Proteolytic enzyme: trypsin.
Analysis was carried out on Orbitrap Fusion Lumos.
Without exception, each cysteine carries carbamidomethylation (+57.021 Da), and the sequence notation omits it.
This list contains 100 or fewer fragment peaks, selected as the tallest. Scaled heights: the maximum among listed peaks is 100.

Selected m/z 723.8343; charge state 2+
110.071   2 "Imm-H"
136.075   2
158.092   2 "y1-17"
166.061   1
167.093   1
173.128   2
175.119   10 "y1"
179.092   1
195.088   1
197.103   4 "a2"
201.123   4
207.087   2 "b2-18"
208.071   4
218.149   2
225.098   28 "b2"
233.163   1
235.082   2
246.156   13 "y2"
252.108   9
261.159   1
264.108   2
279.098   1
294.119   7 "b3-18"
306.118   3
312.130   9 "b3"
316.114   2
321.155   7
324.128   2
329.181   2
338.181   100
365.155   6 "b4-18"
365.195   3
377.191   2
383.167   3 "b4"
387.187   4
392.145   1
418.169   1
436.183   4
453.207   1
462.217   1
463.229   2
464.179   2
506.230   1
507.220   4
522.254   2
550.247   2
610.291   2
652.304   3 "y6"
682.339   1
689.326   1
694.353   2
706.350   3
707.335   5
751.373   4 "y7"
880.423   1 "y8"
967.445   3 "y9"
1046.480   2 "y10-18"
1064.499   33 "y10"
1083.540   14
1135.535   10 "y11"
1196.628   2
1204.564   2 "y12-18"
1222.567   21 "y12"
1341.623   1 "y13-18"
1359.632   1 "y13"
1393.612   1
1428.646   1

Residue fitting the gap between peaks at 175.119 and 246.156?
The gap amounts to 71.037; the matching residue is alanine (A) at residue mass 71.037.

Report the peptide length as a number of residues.
Number of residues: 14.

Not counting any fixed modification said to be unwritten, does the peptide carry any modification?
No modifications to list.

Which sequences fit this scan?
SHSAPSEVGFSDAR
Match confidence: 99%

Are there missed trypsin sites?
No.

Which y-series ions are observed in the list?
y1, y2, y6, y7, y8, y9, y10, y11, y12 and y13.

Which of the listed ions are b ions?
b2, b3 and b4.

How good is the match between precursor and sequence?
Calculated m/z 723.8340 implies an error of +0.4 ppm.